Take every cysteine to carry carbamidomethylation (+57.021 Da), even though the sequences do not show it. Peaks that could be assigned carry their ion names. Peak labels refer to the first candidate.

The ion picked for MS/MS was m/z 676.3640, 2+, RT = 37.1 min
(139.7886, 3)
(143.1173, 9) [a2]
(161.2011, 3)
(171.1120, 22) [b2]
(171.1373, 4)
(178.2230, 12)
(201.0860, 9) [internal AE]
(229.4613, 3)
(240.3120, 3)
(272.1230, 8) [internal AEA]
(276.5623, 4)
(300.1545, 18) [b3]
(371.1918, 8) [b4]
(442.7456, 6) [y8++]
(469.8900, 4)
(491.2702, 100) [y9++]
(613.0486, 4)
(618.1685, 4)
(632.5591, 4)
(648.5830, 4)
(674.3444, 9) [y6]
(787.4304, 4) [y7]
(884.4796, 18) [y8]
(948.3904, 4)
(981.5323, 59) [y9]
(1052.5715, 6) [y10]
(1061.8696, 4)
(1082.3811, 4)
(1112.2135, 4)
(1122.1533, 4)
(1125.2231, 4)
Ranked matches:
- VAEAPPIGELEAR	confident
Chemical formula: C59H98N16O20; Theoretical neutral mass: 1350.7143 Da; Precursor error: -0.7 ppm; Bonds covered: 6 of 12; Source protein: Probable cytochrome c oxidase subunit 1 (ctaD, I7F7E6); Position in protein: 2-14; Stretches of unproven order: V1-A2, G8-R13

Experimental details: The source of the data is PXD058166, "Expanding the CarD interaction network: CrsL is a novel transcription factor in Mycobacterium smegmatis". The origin of the sample is Mycolicibacterium smegmatis. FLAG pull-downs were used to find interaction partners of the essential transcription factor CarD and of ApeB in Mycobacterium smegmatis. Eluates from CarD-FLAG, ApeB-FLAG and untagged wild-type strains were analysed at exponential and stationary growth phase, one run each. Recorded for this sample: material: cells; genotype: ApeB-FLAG; treatment: anhydrotetracycline induction; dose: 10 ng/mL anhydrotetracycline; time: exponential phase (6 h); medium: Middlebrook 7H9 with 0.2% glycerol and 0.05% Tween 80; extract: anti-FLAG immunoprecipitation eluate. Proteolysis was carried out with trypsin. Acquisition details: instrument Orbitrap Fusion Lumos, fragmentation HCD.